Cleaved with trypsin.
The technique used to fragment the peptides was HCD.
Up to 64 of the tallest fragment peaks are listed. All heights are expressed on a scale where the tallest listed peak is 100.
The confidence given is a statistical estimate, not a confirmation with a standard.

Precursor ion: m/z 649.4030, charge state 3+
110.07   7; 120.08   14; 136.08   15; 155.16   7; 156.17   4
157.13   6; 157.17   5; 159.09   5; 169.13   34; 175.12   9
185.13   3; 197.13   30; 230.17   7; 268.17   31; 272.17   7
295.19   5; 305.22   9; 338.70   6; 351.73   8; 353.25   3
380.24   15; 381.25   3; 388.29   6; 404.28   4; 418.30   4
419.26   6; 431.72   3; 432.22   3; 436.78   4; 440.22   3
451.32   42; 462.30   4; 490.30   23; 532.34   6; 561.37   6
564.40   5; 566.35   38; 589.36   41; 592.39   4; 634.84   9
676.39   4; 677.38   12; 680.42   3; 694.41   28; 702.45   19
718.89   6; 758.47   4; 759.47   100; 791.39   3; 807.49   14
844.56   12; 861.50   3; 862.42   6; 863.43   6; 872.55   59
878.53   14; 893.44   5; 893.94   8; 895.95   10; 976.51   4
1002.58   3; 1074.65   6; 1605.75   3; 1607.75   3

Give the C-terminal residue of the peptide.
The residue is lysine (K).

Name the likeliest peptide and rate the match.
1. (tmtpro)-NAVLGLPVALQDK(tmtpro) [confident]

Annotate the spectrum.
b5+ 759.47
b6+ 872.55
y1+ 451.32
b3+ 589.36
y2+ 566.35
int. PV-CO 169.13
int. GLP 268.17
int. PV 197.13
y3+ 694.41
b2+ 490.30
b4+ 702.45
y4+ 807.49
y5+ 878.53
y3-NH3+ 677.38
a6+ 844.56
whole tag 305.22
b1+ 419.26
a3+ 561.37
y3-H2O++ 338.70
y7+ 1074.65
int. AL-CO 157.13
y3-H2O+ 676.39
a2+ 462.30
int. LGLP 381.25
y5-NH3+ 861.50
int. AL 185.13

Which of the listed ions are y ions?
y1, y2, y3, y4, y5 and y7.

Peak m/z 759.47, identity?
m/z 759.47 is b5+: the first 5 residues (NAVLG), charge 1+.